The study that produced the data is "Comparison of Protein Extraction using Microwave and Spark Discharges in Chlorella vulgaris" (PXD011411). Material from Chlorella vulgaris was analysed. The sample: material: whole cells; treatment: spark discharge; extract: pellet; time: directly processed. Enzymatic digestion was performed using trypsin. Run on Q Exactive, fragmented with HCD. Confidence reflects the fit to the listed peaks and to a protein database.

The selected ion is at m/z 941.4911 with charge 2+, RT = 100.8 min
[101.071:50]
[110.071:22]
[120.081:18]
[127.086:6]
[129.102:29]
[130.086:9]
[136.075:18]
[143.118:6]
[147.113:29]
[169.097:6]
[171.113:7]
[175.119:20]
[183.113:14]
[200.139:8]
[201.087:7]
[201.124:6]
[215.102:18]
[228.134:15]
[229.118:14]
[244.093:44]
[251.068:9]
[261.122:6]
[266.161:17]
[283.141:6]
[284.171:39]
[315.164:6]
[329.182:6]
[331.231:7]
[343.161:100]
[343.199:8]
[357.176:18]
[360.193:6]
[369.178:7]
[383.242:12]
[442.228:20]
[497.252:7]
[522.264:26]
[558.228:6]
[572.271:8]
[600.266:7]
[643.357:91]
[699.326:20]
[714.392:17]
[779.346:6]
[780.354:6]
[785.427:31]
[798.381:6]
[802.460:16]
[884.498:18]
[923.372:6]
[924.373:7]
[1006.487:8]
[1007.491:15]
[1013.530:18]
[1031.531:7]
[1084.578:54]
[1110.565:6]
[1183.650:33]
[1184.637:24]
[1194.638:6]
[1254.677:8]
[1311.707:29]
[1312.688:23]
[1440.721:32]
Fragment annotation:
ion	m/z
y_1+ +K	147.113
y_2+ +H	284.171
y_3+ +V	383.242
y_5+ +PY	643.357
y_6+ +A	714.392
y_7+ +A	785.427
y_8+ +V	884.498
y_9+ +E	1013.530
y_10+ +A	1084.578
y_11+ +V	1183.650
y_12+ +A	1254.677
y_13+ +G	1311.707
b_2+ +VD	215.102
b_3+ +Q	343.161
b_4+ +V	442.228
b_7+ +EGA	699.326
y_1-H2O+	129.102
y_1-NH3+	130.086
y_2-H2O+	266.161
a_3+	315.164
int. AV-CO	143.118
int. AP	169.097
int. AV	171.113
int. QV-CO	200.139
int. AE	201.087
int. VE-CO	201.124
int. QV	228.134
int. VE	229.118
int. DQ	244.093
int. PY	261.122
int. QVE	357.176
int. PYV	360.193
int. PYVH	497.252
imm Q	101.071
imm H	110.071
imm Y	136.075
Putative IDs:
1. VDQVEGAVAEVAAPYVHK (99%)
Calculated mass: 1880.9632 Da
Mass error: +2.3 ppm
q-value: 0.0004
Taxon: Chlorella vulgaris
Observed mass: 1880.968 Da
Residues whose order the peaks leave open: V1-D2, P14-Y15